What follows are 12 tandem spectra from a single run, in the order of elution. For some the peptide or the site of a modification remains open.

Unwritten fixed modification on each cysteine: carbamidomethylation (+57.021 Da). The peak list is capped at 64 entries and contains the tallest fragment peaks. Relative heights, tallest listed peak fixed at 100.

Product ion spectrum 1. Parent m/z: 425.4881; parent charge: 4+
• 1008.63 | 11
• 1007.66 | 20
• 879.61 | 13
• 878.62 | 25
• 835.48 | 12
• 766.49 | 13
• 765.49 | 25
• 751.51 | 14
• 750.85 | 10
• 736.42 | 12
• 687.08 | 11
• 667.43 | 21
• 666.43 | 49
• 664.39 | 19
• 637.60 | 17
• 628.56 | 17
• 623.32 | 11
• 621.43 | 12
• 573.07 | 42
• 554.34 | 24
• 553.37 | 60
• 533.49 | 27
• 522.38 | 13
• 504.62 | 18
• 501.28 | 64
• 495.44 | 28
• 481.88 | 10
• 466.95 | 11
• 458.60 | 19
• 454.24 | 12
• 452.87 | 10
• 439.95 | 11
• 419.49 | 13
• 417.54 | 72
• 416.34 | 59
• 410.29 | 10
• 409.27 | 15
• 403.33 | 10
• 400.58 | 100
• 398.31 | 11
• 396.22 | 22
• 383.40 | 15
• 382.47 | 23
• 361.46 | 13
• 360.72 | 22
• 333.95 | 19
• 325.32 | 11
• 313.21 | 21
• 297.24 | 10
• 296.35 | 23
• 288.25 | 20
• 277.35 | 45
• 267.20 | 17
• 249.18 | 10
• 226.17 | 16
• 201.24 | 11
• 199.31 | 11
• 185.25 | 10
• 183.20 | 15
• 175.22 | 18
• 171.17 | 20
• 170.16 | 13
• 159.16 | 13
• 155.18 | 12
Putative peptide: TPGVMDAFLVLHQLR via the M+2 peak
Match confidence: confident
Modified residues: none
Calculated mass: 1695.9130 Da
Bonds covered: 7 of 14
Peak labels:
- a(2), 171.17
- y(1), 175.22
- y(4)++, 277.35
- y(2), 288.25
- y(5)++, 333.95
- y(3)-H2O, 398.31
- y(3), 416.34
- y(7)++, 439.95
- b(9)++, 466.95
- y(4), 553.37
- y(4) 13C, 554.34
- b(11)++, 573.07
- y(5), 666.43
- y(5) 13C, 667.43
- y(6), 765.49
- y(6) 13C, 766.49
- y(7), 878.62
- y(7) 13C, 879.61

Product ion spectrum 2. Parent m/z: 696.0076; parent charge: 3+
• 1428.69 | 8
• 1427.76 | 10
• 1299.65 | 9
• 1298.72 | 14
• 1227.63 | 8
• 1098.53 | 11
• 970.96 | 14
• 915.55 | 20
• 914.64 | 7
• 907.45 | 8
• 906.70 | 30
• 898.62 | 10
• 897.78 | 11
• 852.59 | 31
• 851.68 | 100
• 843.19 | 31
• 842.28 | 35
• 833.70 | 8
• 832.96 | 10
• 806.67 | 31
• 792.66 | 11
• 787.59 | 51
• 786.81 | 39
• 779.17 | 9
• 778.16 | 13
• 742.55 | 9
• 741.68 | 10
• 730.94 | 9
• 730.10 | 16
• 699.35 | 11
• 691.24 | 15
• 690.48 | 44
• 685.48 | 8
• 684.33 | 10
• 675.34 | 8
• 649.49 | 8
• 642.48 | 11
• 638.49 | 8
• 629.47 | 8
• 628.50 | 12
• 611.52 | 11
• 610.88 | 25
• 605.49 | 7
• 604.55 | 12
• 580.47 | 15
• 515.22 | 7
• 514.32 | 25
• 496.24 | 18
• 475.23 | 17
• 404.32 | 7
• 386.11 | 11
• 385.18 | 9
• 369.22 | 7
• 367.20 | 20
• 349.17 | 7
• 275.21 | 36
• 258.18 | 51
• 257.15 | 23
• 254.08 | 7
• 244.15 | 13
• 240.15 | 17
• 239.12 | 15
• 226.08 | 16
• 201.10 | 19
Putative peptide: [+27.9949]-LDKENALDRAEQAEAEQK
Match confidence: fairly confident
Modified residues: formylation on the N-terminus
Calculated mass: 2084.9974 Da
Mass error: +1.7 ppm
Bonds covered: 11 of 17
Peak labels:
- b(2)-H2O, 239.12
- b(2), 257.15
- y(2), 275.21
- b(3)-H2O, 367.20
- b(3), 385.18
- y(3), 404.32
- y(4), 475.23
- b(4)-H2O, 496.24
- b(4), 514.32
- b(4) 13C, 515.22
- y(10)++, 580.47
- y(16)+++, 610.88
- b(5), 628.50
- b(11)++, 642.48
- y(6), 675.34
- parent-H2O+++, 690.48
- b(6), 699.35
- y(13)++, 730.10
- y(14)++, 786.81
- b(14)++, 806.67
- b(15)-H2O++, 832.96
- b(15)++, 842.28
- y(15)++, 851.68
- b(16)++ or y(16)-H2O++, 906.70
- y(8)-H2O, 914.64
- y(16)++, 915.55

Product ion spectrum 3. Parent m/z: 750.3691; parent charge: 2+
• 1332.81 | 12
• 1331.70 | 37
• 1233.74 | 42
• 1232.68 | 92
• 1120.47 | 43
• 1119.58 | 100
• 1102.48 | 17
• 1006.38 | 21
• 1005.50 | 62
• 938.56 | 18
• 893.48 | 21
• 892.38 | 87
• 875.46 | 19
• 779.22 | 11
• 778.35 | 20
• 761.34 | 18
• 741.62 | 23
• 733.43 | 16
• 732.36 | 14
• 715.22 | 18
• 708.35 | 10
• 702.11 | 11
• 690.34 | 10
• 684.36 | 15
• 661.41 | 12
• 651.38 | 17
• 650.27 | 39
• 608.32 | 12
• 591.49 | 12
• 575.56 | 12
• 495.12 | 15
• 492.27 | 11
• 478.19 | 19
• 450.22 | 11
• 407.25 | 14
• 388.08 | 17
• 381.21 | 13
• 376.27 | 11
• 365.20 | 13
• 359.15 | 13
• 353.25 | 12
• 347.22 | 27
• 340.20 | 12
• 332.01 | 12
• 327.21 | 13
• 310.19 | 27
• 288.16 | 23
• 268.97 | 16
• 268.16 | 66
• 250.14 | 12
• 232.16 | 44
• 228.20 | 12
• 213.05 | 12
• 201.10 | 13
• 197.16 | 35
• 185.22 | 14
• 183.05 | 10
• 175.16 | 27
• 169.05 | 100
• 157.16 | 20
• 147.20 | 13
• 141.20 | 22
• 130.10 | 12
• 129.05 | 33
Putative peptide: APVLNLNQGMDN[+0.9840]GR
Match confidence: confident
Modified residues: deamidation on N12
Calculated mass: 1498.7198 Da
Mass error: +2.5 ppm
Bonds covered: 10 of 13
Peak labels:
- a(2), 141.20
- y(1)-H2O, 157.16
- b(2), 169.05
- y(1), 175.16
- y(2), 232.16
- b(3)-H2O, 250.14
- b(3), 268.16
- y(3), 347.22
- a(4), 353.25
- b(4), 381.21
- b(6)-NH3, 591.49
- b(6), 608.32
- y(6), 650.27
- y(6) 13C, 651.38
- parent-H2O++, 741.62
- y(7)-NH3, 761.34
- y(7), 778.35
- y(7) 13C, 779.22
- y(8), 892.38
- y(8) 13C, 893.48
- y(9), 1005.50
- y(9) 13C, 1006.38
- y(10)-NH3, 1102.48
- y(10), 1119.58
- y(10) 13C, 1120.47
- y(11), 1232.68
- y(11) 13C, 1233.74
- y(12), 1331.70
- y(12) 13C, 1332.81

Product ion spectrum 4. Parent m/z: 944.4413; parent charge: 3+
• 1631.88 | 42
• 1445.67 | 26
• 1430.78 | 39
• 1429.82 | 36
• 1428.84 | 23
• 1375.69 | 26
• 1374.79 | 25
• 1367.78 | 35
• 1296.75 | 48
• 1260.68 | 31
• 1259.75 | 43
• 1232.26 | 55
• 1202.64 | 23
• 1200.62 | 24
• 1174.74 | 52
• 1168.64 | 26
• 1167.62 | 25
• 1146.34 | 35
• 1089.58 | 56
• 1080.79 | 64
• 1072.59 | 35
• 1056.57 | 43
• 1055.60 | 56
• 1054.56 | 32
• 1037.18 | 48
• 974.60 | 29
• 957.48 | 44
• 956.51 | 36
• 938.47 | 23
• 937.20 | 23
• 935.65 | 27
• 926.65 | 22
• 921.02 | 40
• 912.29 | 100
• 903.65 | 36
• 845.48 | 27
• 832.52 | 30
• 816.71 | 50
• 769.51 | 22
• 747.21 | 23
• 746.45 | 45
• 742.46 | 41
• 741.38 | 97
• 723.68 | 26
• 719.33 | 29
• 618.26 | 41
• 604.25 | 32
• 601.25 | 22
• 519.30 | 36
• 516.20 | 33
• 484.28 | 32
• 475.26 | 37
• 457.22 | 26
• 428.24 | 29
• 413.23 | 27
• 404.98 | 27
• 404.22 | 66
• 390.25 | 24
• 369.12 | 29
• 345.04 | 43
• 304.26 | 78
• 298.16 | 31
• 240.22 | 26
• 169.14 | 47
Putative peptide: APAEDGMSAELQGEAN[+0.9840]GLDEVKVESQR
Match confidence: fairly confident
Modified residues: deamidation on N16
Calculated mass: 2830.2927 Da
Mass error: +3.3 ppm
Bonds covered: 21 of 26
Peak labels:
- b(2), 169.14
- b(3), 240.22
- b(4), 369.12
- y(3), 390.25
- b(5), 484.28
- y(4), 519.30
- y(5)-NH3 or b(12)++, 601.25
- y(5), 618.26
- y(13)++, 723.68
- y(6), 746.45
- y(15)++, 816.71
- y(7), 845.48
- y(17)++, 937.20
- parent-H2O+++, 938.47
- y(8), 974.60
- y(19)++, 1037.18
- b(11), 1072.59
- y(20)++, 1080.79
- y(9), 1089.58
- y(21)++, 1146.34
- y(22)++, 1174.74
- b(12), 1200.62
- y(10), 1202.64
- y(23)++, 1232.26
- y(11), 1259.75
- y(11) 13C, 1260.68
- y(24)++, 1296.75
- y(12), 1374.79
- y(12) 13C, 1375.69
- y(13), 1445.67
- y(15), 1631.88

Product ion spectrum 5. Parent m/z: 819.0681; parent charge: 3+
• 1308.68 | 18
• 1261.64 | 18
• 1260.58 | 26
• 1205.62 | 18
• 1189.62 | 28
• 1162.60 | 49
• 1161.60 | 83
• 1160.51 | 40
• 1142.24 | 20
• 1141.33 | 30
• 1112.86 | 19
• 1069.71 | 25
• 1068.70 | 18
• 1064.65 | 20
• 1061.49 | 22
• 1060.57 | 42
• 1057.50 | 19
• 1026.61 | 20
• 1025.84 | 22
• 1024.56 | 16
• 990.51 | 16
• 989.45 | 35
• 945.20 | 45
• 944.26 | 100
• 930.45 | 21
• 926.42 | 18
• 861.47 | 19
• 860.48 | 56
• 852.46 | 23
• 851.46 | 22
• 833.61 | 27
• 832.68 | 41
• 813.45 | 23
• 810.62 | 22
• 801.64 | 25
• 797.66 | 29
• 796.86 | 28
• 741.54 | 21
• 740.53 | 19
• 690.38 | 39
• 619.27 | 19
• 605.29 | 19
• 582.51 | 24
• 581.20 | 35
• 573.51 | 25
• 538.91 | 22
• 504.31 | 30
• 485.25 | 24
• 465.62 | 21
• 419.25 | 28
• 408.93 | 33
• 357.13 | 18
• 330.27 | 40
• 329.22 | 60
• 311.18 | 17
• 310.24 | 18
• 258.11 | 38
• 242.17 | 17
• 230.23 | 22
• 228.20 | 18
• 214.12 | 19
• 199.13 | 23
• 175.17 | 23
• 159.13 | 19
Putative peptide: KALSNMM[+15.9949]HFGGYIQKQAQ[+0.9840]TER
Match confidence: doubtful
Other possibilities: KALSNM[+15.9949]MHFGGYIQKQAQ[+0.9840]TER - doubtful
Peak labels, taking the likeliest candidate:
- y(1), 175.17
- b(5)++, 258.11
- b(9)++, 538.91
- y(5), 605.29
- y(12)++, 690.38
- parent-H2O+++, 813.45
- y(14)++, 832.68
- b(16)++, 926.42
- y(8), 989.45
- y(8) 13C, 990.51
- b(20)++, 1141.33

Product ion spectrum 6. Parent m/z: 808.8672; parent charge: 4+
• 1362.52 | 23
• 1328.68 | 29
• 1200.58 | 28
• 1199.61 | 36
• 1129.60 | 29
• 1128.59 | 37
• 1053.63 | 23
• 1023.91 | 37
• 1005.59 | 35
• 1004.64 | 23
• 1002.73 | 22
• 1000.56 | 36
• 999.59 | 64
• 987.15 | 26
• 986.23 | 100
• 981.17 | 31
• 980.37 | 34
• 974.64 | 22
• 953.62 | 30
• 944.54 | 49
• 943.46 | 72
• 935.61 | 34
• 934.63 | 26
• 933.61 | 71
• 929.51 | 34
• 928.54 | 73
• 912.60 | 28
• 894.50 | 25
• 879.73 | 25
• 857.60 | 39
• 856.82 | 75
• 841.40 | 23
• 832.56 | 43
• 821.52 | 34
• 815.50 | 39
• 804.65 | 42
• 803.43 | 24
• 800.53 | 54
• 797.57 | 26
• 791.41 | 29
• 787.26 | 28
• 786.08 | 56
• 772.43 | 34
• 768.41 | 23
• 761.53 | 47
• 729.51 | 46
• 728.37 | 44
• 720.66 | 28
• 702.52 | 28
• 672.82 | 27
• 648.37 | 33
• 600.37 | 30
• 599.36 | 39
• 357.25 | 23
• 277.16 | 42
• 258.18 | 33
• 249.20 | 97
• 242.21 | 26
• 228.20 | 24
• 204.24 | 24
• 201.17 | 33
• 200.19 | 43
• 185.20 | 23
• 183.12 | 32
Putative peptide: none found

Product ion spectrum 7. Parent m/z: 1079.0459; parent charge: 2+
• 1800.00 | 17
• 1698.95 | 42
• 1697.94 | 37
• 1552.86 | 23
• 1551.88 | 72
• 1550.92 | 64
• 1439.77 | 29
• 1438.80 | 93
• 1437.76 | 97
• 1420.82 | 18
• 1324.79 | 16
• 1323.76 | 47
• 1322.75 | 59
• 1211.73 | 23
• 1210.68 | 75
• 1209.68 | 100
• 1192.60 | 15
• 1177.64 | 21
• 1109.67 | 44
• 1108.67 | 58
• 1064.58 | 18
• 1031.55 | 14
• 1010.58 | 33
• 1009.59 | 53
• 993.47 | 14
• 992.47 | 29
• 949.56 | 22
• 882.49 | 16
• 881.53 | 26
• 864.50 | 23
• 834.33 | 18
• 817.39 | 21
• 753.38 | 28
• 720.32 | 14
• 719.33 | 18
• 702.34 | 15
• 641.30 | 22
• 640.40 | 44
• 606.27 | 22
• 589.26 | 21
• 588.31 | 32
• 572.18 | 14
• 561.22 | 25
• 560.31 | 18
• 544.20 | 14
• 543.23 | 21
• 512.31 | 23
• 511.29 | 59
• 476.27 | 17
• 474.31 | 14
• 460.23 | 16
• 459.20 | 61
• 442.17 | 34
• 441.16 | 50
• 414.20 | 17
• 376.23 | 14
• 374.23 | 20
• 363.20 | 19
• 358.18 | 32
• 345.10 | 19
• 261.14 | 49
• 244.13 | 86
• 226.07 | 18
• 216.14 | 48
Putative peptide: NENTFLDLTVQQ[+0.9840]IEHLNK
Match confidence: tentative
Other possibilities: NENTFLDLTVQ[+0.9840]QIEHLNK - tentative; NENTFLDLTVQQIEHLNK via the M+1 peak - doubtful
Peak labels, taking the likeliest candidate:
- a(2), 216.14
- b(2)-H2O, 226.07
- b(2), 244.13
- y(2), 261.14
- b(3), 358.18
- y(3), 374.23
- b(4)-H2O, 441.16
- b(4), 459.20
- b(4) 13C, 460.23
- y(4), 511.29
- y(4) 13C, 512.31
- b(5)-H2O, 588.31
- b(5), 606.27
- y(5), 640.40
- y(5) 13C, 641.30
- b(6)-NH3, 702.34
- b(6), 719.33
- y(6), 753.38
- b(7)-NH3, 817.39
- b(7), 834.33
- y(7)-H2O, 864.50
- y(7), 882.49
- y(8)-H2O, 992.47
- y(8)-H2O 13C, 993.47
- y(8), 1010.58
- b(9)-NH3, 1031.55
- y(9), 1109.67
- y(10)-H2O, 1192.60
- y(10), 1210.68
- y(10) 13C, 1211.73
- y(11), 1323.76
- y(11) 13C, 1324.79
- y(12)-H2O, 1420.82
- y(12), 1438.80
- y(12) 13C, 1439.77
- y(13), 1551.88
- y(13) 13C, 1552.86
- y(14), 1698.95
- y(15), 1800.00

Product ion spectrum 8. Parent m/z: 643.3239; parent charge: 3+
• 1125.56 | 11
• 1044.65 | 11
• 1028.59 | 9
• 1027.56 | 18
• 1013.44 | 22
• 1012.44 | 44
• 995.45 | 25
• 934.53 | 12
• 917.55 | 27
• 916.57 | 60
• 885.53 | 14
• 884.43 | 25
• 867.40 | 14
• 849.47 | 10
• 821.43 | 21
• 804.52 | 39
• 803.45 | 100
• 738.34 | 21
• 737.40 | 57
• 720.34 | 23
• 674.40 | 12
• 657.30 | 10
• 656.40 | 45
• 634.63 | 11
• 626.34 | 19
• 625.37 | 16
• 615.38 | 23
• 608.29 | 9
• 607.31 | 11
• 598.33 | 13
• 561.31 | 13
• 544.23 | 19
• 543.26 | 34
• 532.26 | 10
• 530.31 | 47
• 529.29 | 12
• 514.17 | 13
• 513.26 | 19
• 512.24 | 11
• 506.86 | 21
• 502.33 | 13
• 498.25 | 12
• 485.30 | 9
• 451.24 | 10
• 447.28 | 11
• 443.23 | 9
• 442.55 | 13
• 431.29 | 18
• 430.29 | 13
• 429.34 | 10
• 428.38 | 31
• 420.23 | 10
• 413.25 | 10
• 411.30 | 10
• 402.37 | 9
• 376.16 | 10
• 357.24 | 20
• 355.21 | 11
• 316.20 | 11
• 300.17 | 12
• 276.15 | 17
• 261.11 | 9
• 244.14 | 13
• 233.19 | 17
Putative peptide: not identified

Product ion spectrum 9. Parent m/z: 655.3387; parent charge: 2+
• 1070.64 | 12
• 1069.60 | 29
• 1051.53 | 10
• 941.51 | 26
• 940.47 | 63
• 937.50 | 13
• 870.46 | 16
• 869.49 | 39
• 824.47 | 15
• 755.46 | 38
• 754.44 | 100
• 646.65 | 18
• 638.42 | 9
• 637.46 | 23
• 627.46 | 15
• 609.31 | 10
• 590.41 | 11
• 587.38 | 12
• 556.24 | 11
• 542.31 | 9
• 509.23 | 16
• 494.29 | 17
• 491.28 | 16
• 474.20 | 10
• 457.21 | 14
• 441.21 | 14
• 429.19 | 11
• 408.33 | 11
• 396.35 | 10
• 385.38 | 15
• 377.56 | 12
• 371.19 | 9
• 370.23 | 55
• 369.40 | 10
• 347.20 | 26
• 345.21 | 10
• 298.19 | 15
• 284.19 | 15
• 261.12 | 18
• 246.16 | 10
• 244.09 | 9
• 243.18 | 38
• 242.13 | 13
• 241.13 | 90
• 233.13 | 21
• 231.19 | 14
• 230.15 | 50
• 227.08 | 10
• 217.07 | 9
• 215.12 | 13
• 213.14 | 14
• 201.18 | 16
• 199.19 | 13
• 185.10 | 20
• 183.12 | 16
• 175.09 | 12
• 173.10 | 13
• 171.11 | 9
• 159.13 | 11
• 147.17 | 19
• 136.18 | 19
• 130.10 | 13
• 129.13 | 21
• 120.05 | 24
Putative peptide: [+27.9949]-VLEADPYFTVK
Match confidence: fairly confident
Modified residues: formylation on the N-terminus
Calculated mass: 1308.6602 Da
Mass error: +2.0 ppm
Bonds covered: 8 of 10
Peak labels:
- imm(F), 120.05
- y(1)-H2O, 129.13
- imm(Y), 136.18
- y(1), 147.17
- a(2), 213.14
- b(2), 241.13
- y(2), 246.16
- y(3), 347.20
- b(3), 370.23
- b(3) 13C, 371.19
- b(4), 441.21
- y(4), 494.29
- b(5), 556.24
- parent-H2O++, 646.65
- y(6), 754.44
- y(6) 13C, 755.46
- y(7), 869.49
- y(7) 13C, 870.46
- y(8), 940.47
- y(8) 13C, 941.51
- y(9)-H2O, 1051.53
- y(9), 1069.60
- y(9) 13C, 1070.64

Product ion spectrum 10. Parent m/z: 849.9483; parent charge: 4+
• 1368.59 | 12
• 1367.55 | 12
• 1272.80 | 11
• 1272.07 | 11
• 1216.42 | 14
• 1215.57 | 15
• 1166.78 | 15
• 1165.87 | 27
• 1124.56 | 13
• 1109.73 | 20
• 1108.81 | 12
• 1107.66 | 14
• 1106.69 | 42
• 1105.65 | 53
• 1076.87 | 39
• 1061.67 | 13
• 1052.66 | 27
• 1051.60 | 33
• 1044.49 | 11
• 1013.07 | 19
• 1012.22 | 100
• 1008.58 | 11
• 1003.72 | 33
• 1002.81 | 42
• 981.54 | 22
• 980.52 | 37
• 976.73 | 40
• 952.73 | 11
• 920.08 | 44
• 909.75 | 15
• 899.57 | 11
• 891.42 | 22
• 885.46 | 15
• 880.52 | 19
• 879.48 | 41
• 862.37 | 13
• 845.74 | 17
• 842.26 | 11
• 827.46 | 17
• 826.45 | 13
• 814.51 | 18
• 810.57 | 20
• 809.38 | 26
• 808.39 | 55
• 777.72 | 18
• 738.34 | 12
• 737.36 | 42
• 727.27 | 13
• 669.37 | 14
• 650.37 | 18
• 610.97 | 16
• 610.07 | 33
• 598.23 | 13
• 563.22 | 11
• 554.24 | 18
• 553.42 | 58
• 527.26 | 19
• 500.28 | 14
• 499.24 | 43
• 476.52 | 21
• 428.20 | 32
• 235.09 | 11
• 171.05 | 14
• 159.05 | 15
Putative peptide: GLSD[-18.0106]GEWQLVLNVWGKVEADIPGHGQEVLIR
Match confidence: tentative
Other possibilities: GLS[-18.0106]DGEWQLVLNVWGKVEADIPGHGQEVLIR - doubtful; GLSDGE[-18.0106]WQLVLNVWGKVEADIPGHGQEVLIR - doubtful
Peak labels, taking the likeliest candidate:
- imm(W), 159.05
- b(2), 171.05
- b(8)++, 428.20
- y(8)++, 476.52
- y(10)++, 553.42
- y(11)++, 610.07
- b(7), 727.27
- y(21)+++, 777.72
- y(7), 814.51
- parent-H2O++++, 845.74
- y(17)++, 909.75
- y(18)++, 1002.81
- y(9), 1008.58
- y(10), 1105.65
- y(10) 13C, 1106.69
- y(21)++, 1165.87
- y(23)++, 1272.07

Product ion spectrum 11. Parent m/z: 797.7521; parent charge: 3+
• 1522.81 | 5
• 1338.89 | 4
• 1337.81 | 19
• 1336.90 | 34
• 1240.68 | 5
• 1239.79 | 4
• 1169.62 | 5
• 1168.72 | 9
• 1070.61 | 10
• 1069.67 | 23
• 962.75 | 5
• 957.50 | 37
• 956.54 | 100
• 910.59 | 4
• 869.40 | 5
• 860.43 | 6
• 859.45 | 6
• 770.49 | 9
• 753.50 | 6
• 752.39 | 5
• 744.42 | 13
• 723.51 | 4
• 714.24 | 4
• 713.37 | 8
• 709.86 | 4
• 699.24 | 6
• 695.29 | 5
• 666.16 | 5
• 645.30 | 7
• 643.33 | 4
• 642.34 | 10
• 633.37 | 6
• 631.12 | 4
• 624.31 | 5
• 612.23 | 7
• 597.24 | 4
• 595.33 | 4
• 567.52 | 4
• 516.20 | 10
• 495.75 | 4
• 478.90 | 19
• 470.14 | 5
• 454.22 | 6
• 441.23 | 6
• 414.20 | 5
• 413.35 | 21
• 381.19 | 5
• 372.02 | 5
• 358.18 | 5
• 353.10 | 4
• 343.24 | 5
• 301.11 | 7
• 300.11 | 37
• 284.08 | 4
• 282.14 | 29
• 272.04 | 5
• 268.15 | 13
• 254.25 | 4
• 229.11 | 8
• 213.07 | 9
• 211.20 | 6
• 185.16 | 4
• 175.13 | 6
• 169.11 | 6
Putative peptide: [+27.9949]-ISAINDAGVGEPAVIPDVEIVER
Match confidence: fairly confident
Modified residues: formylation on the N-terminus
Calculated mass: 2390.2329 Da
Mass error: +0.6 ppm
Bonds covered: 17 of 22
Peak labels:
- y(1), 175.13
- b(2)-H2O, 211.20
- b(2), 229.11
- b(3)-H2O, 282.14
- b(3), 300.11
- b(4), 413.35
- b(4) 13C, 414.20
- y(8)++, 478.90
- y(4), 516.20
- b(6)-H2O, 624.31
- b(6), 642.34
- b(6) 13C, 643.33
- y(5), 645.30
- b(7)-H2O, 695.29
- b(7), 713.37
- b(7) 13C, 714.24
- y(6), 744.42
- b(8)-H2O, 752.39
- b(8), 770.49
- y(7), 859.45
- b(9), 869.40
- y(8), 956.54
- y(8) 13C, 957.50
- y(9), 1069.67
- y(9) 13C, 1070.61
- y(10), 1168.72
- y(10) 13C, 1169.62
- y(11), 1239.79
- y(12), 1336.90
- y(12) 13C, 1337.81
- y(14), 1522.81

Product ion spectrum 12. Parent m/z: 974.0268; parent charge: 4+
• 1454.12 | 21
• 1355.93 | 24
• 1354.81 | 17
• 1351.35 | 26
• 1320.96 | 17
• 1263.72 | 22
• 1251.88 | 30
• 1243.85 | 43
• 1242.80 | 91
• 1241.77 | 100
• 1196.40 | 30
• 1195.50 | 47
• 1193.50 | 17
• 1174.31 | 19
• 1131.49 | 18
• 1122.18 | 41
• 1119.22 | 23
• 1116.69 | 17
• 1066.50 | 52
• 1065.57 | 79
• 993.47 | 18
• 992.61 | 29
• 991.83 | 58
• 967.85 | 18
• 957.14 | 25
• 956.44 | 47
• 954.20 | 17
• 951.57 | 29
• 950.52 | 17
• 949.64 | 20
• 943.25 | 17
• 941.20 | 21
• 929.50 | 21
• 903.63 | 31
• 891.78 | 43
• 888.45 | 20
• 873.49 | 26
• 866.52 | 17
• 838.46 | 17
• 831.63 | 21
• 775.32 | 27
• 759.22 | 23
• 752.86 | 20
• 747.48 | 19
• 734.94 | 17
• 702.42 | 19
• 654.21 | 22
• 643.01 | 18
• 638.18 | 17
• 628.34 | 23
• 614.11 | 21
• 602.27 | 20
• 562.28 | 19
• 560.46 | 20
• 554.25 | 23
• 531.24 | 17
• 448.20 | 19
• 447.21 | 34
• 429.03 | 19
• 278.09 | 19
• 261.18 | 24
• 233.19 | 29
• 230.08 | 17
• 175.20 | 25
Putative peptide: DSEDIYNLKNPTLFIFAEN[+0.9840]DVVIPLKDVSLLTQK
Match confidence: leaning
Other possibilities: DSEDIYNLKNPTLFIFAENDVVIPLKDVSLLTQK via the M+1 peak - doubtful; DSEDIYN[+0.9840]LKNPTLFIFAENDVVIPLKDVSLLTQK - doubtful
Peak labels, taking the likeliest candidate:
- a(2), 175.20
- b(4), 447.21
- b(5), 560.46
- y(5), 602.27
- y(17)+++, 638.18
- y(8), 903.63
- y(17)++ or b(16)++, 956.44
- b(17)++, 991.83
- y(19)++, 1065.57
- y(20)++, 1122.18
- y(21)++, 1195.50
- y(11), 1241.77
- y(11) 13C, 1242.80
- y(24)++, 1351.35
- y(12), 1354.81
- y(13), 1454.12

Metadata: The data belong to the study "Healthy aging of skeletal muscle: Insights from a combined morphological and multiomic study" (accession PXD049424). The sample was obtained from Homo sapiens. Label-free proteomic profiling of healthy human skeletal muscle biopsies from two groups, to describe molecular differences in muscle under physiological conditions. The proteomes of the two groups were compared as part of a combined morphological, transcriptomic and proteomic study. Experimental condition: material: skeletal muscle biopsy; clinical group: healthy (no neuromuscular disorder); extract: whole tissue protein lysate, tryptic digest. Digestion protease: trypsin. Instrument: Orbitrap Fusion Lumos, HCD. Fragment m/z values are accurate only to about 0.5.